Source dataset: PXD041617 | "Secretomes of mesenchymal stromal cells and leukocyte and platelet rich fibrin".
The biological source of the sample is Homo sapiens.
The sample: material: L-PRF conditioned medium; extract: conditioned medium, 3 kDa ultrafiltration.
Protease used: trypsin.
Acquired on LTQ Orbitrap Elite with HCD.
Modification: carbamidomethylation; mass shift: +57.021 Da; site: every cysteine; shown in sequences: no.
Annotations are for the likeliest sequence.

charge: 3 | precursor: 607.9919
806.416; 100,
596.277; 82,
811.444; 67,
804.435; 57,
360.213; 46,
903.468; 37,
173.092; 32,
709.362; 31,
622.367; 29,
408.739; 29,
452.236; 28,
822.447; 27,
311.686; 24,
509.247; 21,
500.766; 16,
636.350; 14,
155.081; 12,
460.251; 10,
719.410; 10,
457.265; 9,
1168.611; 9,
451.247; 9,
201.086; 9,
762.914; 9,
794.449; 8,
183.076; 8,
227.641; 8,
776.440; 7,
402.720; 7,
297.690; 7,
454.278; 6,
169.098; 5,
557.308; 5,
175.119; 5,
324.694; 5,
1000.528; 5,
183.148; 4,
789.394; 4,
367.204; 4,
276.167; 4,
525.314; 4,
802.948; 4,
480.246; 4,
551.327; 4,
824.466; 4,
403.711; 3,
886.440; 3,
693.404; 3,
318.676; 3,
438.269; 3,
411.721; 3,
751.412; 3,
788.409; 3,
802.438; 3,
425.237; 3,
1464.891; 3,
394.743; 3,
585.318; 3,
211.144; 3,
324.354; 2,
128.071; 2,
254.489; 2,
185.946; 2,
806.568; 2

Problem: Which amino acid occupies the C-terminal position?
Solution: R, arginine.

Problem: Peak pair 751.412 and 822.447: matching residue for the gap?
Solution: Spacing 71.035 -> alanine (A), residue mass 71.037.

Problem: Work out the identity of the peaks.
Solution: 175.119 [y1 +R]; 509.247 [y5]; 596.277 [y6 +S]; 709.362 [y7 +I]; 806.416 [y8 +P]; 403.711 [y8^2]; 903.468 [y9 +P]; 452.236 [y9^2]; 1000.528 [y10 +P]; 500.766 [y10^2]; 1168.611 [y12 +PA]; 719.410 [y14^2 +LR]; 762.914 [y15^2 +S]; 811.444 [y16^2 +P]; 201.086 [b2 +EA]; 751.412 [b7]; 822.447 [b8 +A]; 411.721 [b8^2]; 460.251 [b9^2 +P]; 557.308 [b11^2 +PP]; 788.409 [y8-18]; 789.394 [y8-17]; 886.440 [y9-17]; 802.438 [y16-18^2]; 183.076 [b2-18]; 480.246 [b5-18]; 636.350 [b6-18]; 318.676 [b6-18^2]; 367.204 [b7-18^2]; 804.435 [b8-18]; 402.720 [b8-18^2]; 451.247 [b9-18^2]; 173.092 [a2]; 794.449 [a8]; 169.098 [int(AP)]; 183.148 [int(PI-28)]; 211.144 [int(PI)]; 454.278 [int(PSLR)]; 551.327 [int(PSLRP)]; 622.367 [int(PSLRPA)]

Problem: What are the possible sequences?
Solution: EAPSLRPAPPPISGGGYR (near certain, 99%)

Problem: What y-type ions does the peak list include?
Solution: y1, y5, y6, y7, y8, y9, y10, y12, y14, y15 and y16.

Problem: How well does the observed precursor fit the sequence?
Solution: Calculated m/z 607.9917 implies an error of +0.3 ppm.

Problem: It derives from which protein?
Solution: Fibrinogen beta chain (FGB, P02675), residues 55 to 72.

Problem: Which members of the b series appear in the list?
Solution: b2, b7, b8, b9 and b11.